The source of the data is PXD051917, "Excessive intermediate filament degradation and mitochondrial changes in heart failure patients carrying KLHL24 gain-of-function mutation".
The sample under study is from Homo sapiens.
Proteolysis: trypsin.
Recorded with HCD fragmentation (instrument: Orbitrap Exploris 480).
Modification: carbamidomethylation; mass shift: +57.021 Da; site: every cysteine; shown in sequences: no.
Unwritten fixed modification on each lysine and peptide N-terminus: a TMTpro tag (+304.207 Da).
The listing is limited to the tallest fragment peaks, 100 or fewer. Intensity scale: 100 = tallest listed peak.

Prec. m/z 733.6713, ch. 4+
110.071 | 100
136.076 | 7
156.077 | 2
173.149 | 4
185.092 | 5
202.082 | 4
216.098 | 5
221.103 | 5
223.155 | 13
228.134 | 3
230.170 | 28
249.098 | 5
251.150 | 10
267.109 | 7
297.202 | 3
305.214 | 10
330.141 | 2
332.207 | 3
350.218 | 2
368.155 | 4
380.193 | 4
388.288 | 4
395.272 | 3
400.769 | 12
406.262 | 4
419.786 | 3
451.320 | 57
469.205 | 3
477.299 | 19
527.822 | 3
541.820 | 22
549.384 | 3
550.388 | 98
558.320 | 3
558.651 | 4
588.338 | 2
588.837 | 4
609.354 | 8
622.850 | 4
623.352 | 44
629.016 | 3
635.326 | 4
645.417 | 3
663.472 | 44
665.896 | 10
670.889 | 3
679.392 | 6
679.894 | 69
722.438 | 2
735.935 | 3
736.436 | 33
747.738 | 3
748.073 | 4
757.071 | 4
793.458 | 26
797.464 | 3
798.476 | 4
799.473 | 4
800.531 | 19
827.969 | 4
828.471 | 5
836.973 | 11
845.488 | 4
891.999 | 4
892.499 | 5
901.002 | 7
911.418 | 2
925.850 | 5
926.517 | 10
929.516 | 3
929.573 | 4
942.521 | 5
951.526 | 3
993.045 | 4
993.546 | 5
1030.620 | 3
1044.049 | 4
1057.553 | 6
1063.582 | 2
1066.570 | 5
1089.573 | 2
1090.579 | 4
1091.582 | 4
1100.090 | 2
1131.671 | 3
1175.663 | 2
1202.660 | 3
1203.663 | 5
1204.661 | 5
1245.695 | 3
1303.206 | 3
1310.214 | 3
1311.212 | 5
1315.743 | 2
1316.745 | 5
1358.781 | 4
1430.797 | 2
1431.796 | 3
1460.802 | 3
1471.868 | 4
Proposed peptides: {"TKDEYLINSQTTEHIVK": 0.99}
Formula: C112[13C]21H218N26[15N]6O40
Precursor error: +0.9 ppm
Share of listed intensity explained: 76%
Bond coverage: 16 of 16
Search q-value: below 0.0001
Protein: Isoleucine--tRNA ligase, mitochondrial (IARS2, Q9NSE4)
Protein's organism: Homo sapiens
Order taken from the database: none
Annotation:
| m/z | ion |
|---|---|
| 451.320 | y1 +K |
| 550.388 | y2 +V |
| 663.472 | y3 +I |
| 800.531 | y4 +H |
| 400.769 | y4++ |
| 929.573 | y5 +E |
| 1030.620 | y6 +T |
| 1131.671 | y7 +T |
| 1460.802 | y10 +NSQ |
| 406.262 | b1 +T |
| 419.786 | b2++ +K |
| 477.299 | b3++ +D |
| 541.820 | b4++ +E |
| 1245.695 | b5 +Y |
| 623.352 | b5++ |
| 1358.781 | b6 +L |
| 679.894 | b6++ |
| 1471.868 | b7 +I |
| 736.436 | b7++ |
| 793.458 | b8++ +N |
| 836.973 | b9++ +S |
| 901.002 | b10++ +Q |
| 951.526 | b11++ +T |
| 1066.570 | b13++ +TE |
| 757.071 | b14+++ +H |
| 670.889 | b6-H2O++ |
| 827.969 | b9-H2O++ |
| 891.999 | b10-H2O++ |
| 942.521 | b11-H2O++ |
| 993.045 | b12-H2O++ |
| 993.546 | b12-NH3++ |
| 202.082 | int(NS) |
| 216.098 | int(SQ) |
| 223.155 | int(HI-CO) |
| 228.134 | int(IN) |
| 249.098 | int(EH-H2O) |
| 251.150 | int(HI) |
| 267.109 | int(EH) |
| 330.141 | int(NSQ) |
| 350.218 | int(HIV) |
| 368.155 | int(TEH) |
| 380.193 | int(EHI) |
| 469.205 | int(TTEH) |
| 110.071 | imm H |
| 136.076 | imm Y |
| 305.214 | intact tag |
| 828.471 | b9-H2O++ 13C |
| 892.499 | b10-H2O++ 13C |